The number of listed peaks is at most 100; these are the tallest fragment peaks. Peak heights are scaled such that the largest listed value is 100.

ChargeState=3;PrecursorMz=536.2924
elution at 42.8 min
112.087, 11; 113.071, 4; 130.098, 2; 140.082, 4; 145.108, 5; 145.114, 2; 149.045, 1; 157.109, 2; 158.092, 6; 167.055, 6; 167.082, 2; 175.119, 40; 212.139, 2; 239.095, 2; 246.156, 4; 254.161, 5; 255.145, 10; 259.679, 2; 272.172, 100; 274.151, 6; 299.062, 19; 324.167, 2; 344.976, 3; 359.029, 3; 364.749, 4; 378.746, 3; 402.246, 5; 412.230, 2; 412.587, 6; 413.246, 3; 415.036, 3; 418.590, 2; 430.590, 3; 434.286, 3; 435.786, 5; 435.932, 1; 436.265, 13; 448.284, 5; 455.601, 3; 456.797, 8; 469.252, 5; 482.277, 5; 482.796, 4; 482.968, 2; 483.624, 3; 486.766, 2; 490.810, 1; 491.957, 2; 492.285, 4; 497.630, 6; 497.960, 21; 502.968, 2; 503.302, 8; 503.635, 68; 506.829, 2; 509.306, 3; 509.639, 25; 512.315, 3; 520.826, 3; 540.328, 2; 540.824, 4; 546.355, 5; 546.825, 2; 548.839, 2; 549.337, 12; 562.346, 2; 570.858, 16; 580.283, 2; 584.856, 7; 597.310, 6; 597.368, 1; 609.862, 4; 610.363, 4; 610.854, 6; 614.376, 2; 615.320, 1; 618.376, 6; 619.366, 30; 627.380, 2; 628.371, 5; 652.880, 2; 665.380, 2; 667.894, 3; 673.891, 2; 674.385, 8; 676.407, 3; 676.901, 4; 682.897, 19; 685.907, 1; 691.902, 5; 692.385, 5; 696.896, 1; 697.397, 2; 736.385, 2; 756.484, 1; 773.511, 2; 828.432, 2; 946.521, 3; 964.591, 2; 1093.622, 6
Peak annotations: 112.09 [imm R-NH3], 145.11 [intact tag], 157.11 [y1-H2O], 158.09 [y1-NH3], 175.12 [y1], 246.16 [a1], 254.16 [y2-H2O], 255.15 [y2-NH3], 272.17 [y2], 274.15 [b1], 378.75 [b4^2], 412.23 [y4-H3PO4], 448.28 [b5-NH3^2], 456.80 [b5^2], 469.25 [y5-H3PO4], 482.28 [y9-H3PO4^2], 503.64 [parent-H3PO4^3], 512.32 [b6-NH3^2], 520.83 [b6^2], 540.33 [b7-H2O^2], 540.82 [b7-NH3^2], 549.34 [b7^2], 584.86 [b8^2], 597.31 [y6-H3PO4], 618.38 [y10-H3PO4^2], 619.37 [b9-H3PO4^2], 667.89 [b10-H3PO4^2], 756.48 [b4]
Interpretation: [+144.1021]-EK[+144.1021]PLRQGAS[+79.9663]PR, secure
Modified residues: an iTRAQ 4-plex tag on the N-terminus, an iTRAQ 4-plex tag on K2 and phosphorylation on S9
Chemical formula: C60[13C]6H116N21[15N]2O21P
Monoisotopic mass: 1605.8596 Da
Precursor error: -2.6 ppm
Cleavages seen: 8 of 10
Protein: Tetratricopeptide repeat protein 7B (Ttc7b, E9Q6P5)
Position in protein: 59-69
Organism: Mus musculus
Observed mass: 1605.855 Da
Residues the ladder does not order: K2-L4

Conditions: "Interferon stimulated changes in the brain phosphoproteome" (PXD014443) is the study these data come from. Derived from Mus musculus. Sample conditions: material: primary astrocytes; extract: singly phosphorylated peptides; fraction: 2. Proteolysis was carried out with trypsin. Instrument = Q Exactive.